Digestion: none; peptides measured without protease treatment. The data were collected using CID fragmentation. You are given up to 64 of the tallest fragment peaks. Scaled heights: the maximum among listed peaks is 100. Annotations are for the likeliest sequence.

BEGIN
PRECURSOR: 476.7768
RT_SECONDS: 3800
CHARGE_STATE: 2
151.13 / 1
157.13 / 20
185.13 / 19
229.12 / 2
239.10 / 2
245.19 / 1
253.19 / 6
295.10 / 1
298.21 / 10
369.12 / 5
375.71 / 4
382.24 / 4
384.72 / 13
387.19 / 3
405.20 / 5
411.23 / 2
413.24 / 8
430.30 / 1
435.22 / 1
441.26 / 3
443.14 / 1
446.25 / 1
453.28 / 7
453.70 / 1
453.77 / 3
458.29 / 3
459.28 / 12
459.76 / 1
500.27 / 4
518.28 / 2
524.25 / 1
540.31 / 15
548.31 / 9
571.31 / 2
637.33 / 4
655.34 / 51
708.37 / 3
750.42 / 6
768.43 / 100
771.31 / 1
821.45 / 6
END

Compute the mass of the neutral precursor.
A neutral mass of 951.539 Da follows from (m/z − 1.00728) × 2.

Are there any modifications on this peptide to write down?
Modifications to report: none.

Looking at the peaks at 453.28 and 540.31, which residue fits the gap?
The step is 87.03; serine (S) has residue mass 87.03 and matches it.

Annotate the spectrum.
ion	m/z
y7	768.43
y6	655.34
a2	157.13
b2	185.13
y5	540.31
y7++	384.72
b3	298.21
b4	413.24
y4	453.28
y7-H2O	750.42
b8	821.45
y3	382.24
y7-H2O++	375.71
b5	500.27
y6-H2O	637.33
b7	708.37
int(LDSA)	387.19
y8++	441.26
b6	571.31
b8++	411.23
int(LD)	229.12
y2	245.19

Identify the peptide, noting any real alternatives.
* ALLDSAHLL (confidence 0.99)

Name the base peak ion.
At m/z 768.43: y7, corresponding to the last 7 residues (LDSAHLL), charge 1+.